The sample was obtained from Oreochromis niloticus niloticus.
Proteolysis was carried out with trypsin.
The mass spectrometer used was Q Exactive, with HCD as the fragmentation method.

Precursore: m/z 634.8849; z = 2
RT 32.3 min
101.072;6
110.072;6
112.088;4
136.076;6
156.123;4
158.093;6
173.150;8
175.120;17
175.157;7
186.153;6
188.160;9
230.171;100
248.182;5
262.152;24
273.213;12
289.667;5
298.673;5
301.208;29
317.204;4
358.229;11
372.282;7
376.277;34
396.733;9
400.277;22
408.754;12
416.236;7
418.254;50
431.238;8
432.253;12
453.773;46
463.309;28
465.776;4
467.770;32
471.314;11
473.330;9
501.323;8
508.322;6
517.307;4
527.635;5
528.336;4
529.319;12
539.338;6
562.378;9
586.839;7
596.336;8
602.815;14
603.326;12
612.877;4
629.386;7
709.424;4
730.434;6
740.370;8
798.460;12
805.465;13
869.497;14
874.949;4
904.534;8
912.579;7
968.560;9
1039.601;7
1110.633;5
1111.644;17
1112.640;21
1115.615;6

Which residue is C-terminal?
Lysine (K).

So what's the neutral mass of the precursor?
1267.755 Da, i.e. (m/z − 1.00728) × 2.

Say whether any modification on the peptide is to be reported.
Yes. Modification(s): a TMT 6/10/11-plex tag on the N-terminus and a TMT 6/10/11-plex tag on K8.

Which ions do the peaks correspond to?
y1 at 376.277, y2 at 539.338, y5 at 798.460, y6 at 869.497, y7 at 968.560, b1 at 301.208, b2 at 400.277, b3 at 471.314, b4 at 528.336, b5 at 629.386, b6 at 730.434, a1 at 273.213, a2 at 372.282, Y immonium at 136.076, whole tag at 230.171

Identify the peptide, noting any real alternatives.
(+229.16)-AVAGTTYK(+229.16) (high, 99%)